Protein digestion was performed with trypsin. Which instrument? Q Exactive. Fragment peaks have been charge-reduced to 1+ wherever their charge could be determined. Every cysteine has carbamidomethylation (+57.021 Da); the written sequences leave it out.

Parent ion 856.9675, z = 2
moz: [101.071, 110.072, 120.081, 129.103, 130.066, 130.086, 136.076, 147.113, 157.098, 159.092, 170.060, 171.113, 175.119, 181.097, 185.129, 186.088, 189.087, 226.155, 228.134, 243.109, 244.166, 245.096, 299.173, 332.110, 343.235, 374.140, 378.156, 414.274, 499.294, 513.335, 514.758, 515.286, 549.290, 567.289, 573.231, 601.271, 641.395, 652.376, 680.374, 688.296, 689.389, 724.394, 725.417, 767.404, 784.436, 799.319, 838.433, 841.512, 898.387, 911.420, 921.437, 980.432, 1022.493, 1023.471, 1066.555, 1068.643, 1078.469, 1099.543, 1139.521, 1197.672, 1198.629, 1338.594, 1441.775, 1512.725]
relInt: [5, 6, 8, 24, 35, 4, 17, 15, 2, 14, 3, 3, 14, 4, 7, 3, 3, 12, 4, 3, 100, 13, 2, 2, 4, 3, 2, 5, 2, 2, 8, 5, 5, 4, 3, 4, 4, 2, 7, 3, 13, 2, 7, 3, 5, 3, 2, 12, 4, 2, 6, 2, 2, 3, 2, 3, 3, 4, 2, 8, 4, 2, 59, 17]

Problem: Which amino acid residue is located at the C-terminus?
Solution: K = lysine.

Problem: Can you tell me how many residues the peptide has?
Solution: Its length is 16 residues.

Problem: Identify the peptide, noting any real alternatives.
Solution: LASPM(ox)ENLSIQVAVPK
Chance of being right: 99%

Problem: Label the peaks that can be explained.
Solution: immonium Q 101.071, y1-H2O 129.103, y1-NH3 130.086, y1 147.113, int VA 171.113, b2 185.129, y2-H2O 226.155, int NL 228.134, y2 244.166, int PM(ox) 245.096, int QVA 299.173, y3 343.235, int PM(ox)E 374.140, y4 414.274, y5 513.335, y6 641.395, int PM(ox)ENLS 688.296, y8 841.512, y10 1068.643, y11 1197.672, y13 1441.775